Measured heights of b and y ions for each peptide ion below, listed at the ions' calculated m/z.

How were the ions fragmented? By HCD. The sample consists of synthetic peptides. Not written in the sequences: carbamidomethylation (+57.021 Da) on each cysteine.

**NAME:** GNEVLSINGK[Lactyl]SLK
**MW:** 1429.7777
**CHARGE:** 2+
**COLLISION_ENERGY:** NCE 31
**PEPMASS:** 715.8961
#Ion m/z,INTENSITY,assignment
147.113,163,y1+
172.072,671,b2+
260.197,31,y2+
301.114,999,b3+
347.229,316,y3+
400.183,292,b4+
416.250,9,y7++
513.267,45,b5+
516.308,5,y9++
547.345,70,y4+
565.843,10,y10++
586.301,10,b11++
600.299,63,b6+
604.366,204,y5+
718.409,340,y6+
831.493,230,y7+
918.525,993,y8+
1031.609,835,y9+
1130.678,213,y10+
1259.721,8,y11+
//

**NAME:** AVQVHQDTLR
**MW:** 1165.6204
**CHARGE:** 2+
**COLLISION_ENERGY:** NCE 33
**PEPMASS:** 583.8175
#Ion m/z,INTENSITY,assignment
171.113,306,b2+
175.119,255,y1+
299.171,651,b3+
385.201,594,y6++
389.251,213,y3+
398.240,58,b4+
498.765,170,y8++
504.278,219,y4+
548.299,117,y9++
632.336,449,y5+
769.395,999,y6+
868.464,445,y7+
996.522,397,y8+
//

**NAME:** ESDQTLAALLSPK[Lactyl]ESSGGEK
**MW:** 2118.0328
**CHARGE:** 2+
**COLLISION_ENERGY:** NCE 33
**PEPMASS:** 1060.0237
#Ion m/z,INTENSITY,assignment
147.113,251,y1+
390.198,76,y4+
477.230,123,y5+
561.215,97,b5+
564.262,305,y6+
693.305,231,y7+
745.336,85,b7+
816.373,96,b8+
990.474,931,y9+
1077.506,999,y10+
1190.590,488,y11+
1303.674,418,y12+
1374.711,417,y13+
1445.748,410,y14+
1558.832,108,y15+
//

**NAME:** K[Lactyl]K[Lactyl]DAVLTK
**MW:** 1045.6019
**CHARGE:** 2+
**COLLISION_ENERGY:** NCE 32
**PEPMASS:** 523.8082
#Ion m/z,INTENSITY,assignment
147.113,999,y1+
248.160,962,y2+
266.179,5,y5++
294.155,10,b4++
323.692,7,y6++
361.245,494,y3+
401.239,295,b2+
423.750,23,y7++
450.755,10,b7++
460.313,101,y4+
516.266,365,b3+
531.350,197,y5+
587.304,364,b4+
646.377,926,y6+
686.372,420,b5+
799.456,89,b6+
846.493,497,y7+
900.504,64,b7+
//

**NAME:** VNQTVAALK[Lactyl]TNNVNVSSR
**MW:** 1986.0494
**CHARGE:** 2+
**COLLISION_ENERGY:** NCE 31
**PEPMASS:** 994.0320
#Ion m/z,INTENSITY,assignment
175.119,681,y1+
214.119,172,b2+
262.151,151,y2+
342.177,150,b3+
349.183,879,y3+
443.225,442,b4+
448.251,113,y4+
542.293,99,b5+
562.294,358,y5+
606.833,53,b11++
613.330,101,b6+
661.363,147,y6+
684.367,166,b7+
713.388,62,b13++
775.406,151,y7+
889.449,621,y8+
990.496,999,y9+
1098.615,34,b10+
1190.612,905,y10+
1303.696,875,y11+
1374.734,454,y12+
1445.771,902,y13+
1544.839,377,y14+
1645.887,61,y15+
//

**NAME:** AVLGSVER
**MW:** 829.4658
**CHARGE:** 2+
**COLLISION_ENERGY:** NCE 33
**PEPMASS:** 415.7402
#Ion m/z,INTENSITY,assignment
171.113,380,b2+
175.119,953,y1+
284.197,17,b3+
304.162,35,y2+
330.687,6,y6++
341.218,12,b4+
403.230,52,y3+
490.262,151,y4+
547.283,838,y5+
660.367,999,y6+
759.436,17,y7+
//

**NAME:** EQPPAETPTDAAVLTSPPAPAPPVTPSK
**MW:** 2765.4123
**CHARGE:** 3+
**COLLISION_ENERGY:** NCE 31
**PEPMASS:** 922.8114
#Ion m/z,INTENSITY,assignment
147.113,194,y1+
234.145,133,y2+
258.108,415,b2+
331.198,483,y3+
363.213,138,y7++
432.245,61,y4+
447.258,99,y9++
452.214,67,b4+
523.251,29,b5+
531.303,33,y11++
579.830,999,y12++
623.346,92,y13++
652.294,90,b6+
673.869,12,y14++
725.419,448,y7+
730.411,42,y15++
796.456,77,y8+
850.394,32,b8+
893.509,240,y9+
908.496,86,y19++
951.442,389,b9+
1061.599,298,y11+
1137.506,39,b11+
1158.652,593,y12+
1208.543,170,b12+
1245.684,120,y13+
1307.611,7,b13+
1346.731,66,y14+
1459.816,20,y15+
1521.743,16,b15+
1608.775,9,b16+
//

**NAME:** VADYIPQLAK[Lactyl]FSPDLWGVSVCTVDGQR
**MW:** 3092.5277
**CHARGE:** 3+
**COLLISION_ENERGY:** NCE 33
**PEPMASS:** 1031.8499
#Ion m/z,INTENSITY,assignment
171.113,94,b2+
175.119,600,y1+
286.140,487,b3+
360.199,999,y3+
449.203,290,b4+
475.226,287,y4+
562.287,206,b5+
574.294,139,y5+
675.342,240,y6+
787.398,96,b7+
900.483,88,b8+
971.520,43,b9+
1037.038,138,b18++
1177.563,256,y11+
1405.736,51,b12+
//

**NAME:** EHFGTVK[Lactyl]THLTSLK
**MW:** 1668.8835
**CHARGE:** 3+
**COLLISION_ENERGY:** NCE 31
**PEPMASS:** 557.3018
#Ion m/z,INTENSITY,assignment
134.058,15,b2++
147.113,921,y1+
260.197,126,y2+
267.109,999,b2+
281.184,3,y5++
336.161,4,b6++
347.229,184,y3+
349.713,111,y6++
400.237,81,y7++
414.177,362,b3+
448.277,138,y4+
471.199,28,b4+
500.295,146,y8++
549.830,87,y9++
555.272,111,b9++
561.361,251,y5+
600.353,163,y10++
611.814,16,b10++
628.864,354,y11++
662.338,26,b11++
671.315,54,b6+
698.420,164,y6+
702.398,478,y12++
705.854,166,b12++
762.396,34,b13++
770.928,23,y13++
799.467,331,y7+
871.431,41,b7+
972.479,12,b8+
999.583,180,y8+
1098.652,32,y9+
//

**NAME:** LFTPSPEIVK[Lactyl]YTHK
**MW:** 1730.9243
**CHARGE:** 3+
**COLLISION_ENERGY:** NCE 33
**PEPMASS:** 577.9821
#Ion m/z,INTENSITY,assignment
147.113,163,y1+
261.160,527,b2+
274.645,13,y4++
284.172,229,y2+
362.207,101,b3+
374.703,43,y5++
385.219,178,y3+
424.237,83,y6++
480.779,32,y7++
545.301,27,y8++
546.292,12,b5+
548.283,343,y4+
593.827,999,y9++
637.343,278,y10++
685.869,208,y11++
736.393,288,y12++
748.399,587,y5+
809.927,39,y13++
847.467,583,y6+
885.472,18,b8+
960.551,341,y7+
1089.594,164,y8+
1186.647,563,y9+
1273.679,210,y10+
1370.731,65,y11+
//

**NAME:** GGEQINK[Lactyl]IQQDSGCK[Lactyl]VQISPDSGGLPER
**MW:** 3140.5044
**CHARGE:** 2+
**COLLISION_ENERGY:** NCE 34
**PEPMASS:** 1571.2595
#Ion m/z,INTENSITY,assignment
175.119,198,y1+
244.093,83,b3+
372.151,151,b4+
401.214,457,y3+
485.235,102,b5+
514.298,97,y4+
571.320,94,y5+
599.278,70,b6+
628.341,70,y6+
715.373,594,y7+
799.394,226,b7+
912.479,105,b8+
927.453,728,y9+
1014.485,999,y10+
1127.569,251,y11+
1255.628,309,y12+
1354.696,150,y13+
//

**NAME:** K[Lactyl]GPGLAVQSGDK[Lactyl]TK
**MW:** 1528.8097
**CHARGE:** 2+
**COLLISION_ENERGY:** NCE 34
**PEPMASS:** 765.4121
#Ion m/z,INTENSITY,assignment
147.113,96,y1+
248.160,138,y2+
258.145,293,b2+
355.198,116,b3+
412.219,166,b4+
448.277,282,y3+
525.303,220,b5+
563.304,89,y4+
596.340,116,b6+
620.325,206,y5+
636.843,482,y12++
665.354,66,y13++
695.409,47,b7+
707.357,594,y6+
823.467,34,b8+
835.416,449,y7+
934.484,685,y8+
1005.521,999,y9+
1082.548,30,b11+
1118.605,210,y10+
1175.627,256,y11+
1272.679,361,y12+
1329.701,183,y13+
//